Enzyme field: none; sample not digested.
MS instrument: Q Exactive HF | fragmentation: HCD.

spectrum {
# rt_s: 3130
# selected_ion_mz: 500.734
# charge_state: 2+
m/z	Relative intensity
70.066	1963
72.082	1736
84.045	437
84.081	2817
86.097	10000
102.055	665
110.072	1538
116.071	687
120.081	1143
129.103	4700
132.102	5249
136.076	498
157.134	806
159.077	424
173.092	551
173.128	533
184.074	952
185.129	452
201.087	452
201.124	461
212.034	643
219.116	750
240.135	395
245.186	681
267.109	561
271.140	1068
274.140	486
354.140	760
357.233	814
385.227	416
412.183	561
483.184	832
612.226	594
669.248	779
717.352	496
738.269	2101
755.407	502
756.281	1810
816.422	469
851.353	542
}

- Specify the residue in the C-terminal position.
  Leucine or isoleucine [L/I].

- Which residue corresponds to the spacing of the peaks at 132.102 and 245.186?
  Observed difference: 113.084. Matching residue: leucine or isoleucine (L/I). Residue mass: 113.084.

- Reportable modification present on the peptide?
  Modifications to report: none.

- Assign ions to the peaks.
  * 86.097 = L/I immonium
* 132.102 = y1
* 738.269 = b7-H2O
* 756.281 = b7
* 110.072 = H immonium
* 483.184 = b4
* 669.248 = b6
* 354.140 = b3
* 245.186 = y2
* 102.055 = E immonium
* 612.226 = b5
* 267.109 = int EH
* 851.353 = b8-H2O
* 173.128 = int SL-CO
* 201.124 = int SL
* 84.045 = E-H2O immonium

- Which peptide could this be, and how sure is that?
  * SEHEEGSLL (confidence 99%)

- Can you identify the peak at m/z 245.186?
  You are looking at y2 at m/z 245.186, which corresponds to the last 2 residues (LL), charge 1+.

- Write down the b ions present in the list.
  b3, b4, b5, b6 and b7.